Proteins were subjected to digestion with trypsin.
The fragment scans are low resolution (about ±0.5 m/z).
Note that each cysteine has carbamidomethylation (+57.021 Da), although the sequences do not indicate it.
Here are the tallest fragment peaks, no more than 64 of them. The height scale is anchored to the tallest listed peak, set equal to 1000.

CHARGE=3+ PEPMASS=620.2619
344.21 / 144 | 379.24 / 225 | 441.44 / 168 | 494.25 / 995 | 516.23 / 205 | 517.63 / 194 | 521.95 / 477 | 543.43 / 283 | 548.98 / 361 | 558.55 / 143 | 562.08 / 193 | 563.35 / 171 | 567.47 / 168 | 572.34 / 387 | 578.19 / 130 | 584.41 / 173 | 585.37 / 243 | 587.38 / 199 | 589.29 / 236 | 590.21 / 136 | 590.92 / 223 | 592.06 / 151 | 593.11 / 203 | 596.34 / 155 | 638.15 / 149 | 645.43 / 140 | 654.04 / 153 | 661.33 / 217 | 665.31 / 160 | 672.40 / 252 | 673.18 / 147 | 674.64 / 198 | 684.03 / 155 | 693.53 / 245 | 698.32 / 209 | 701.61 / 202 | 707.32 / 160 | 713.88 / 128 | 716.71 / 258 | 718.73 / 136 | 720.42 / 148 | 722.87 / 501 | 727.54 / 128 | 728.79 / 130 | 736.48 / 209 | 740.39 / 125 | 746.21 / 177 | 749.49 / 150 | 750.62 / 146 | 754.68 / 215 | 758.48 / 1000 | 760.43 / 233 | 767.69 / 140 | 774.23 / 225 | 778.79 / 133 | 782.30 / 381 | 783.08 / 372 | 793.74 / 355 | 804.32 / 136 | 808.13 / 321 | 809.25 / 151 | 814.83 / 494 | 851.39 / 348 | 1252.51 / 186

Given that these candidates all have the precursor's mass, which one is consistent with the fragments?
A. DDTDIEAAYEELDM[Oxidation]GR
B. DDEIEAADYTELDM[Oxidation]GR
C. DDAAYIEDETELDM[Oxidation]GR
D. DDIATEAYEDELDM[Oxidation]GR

Candidate D: DDIATEAYEDELDM[Oxidation]GR. The number of matched b and y ions is 8 for A, 9 for B, 6 for C and 14 for D.

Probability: 0.99
Identified fragments: 344.21 -> b3 | 379.24 -> y3 | 494.25 -> y4 | 516.23 -> b5 | 572.34 -> y9²⁺ | 589.29 -> y5-H2O | 645.43 -> b6 | 672.40 -> y11²⁺ | 698.32 -> b7-H2O | 722.87 -> y12²⁺ | 736.48 -> y6 | 758.48 -> y13²⁺ | 851.39 -> y7 | 1252.51 -> b11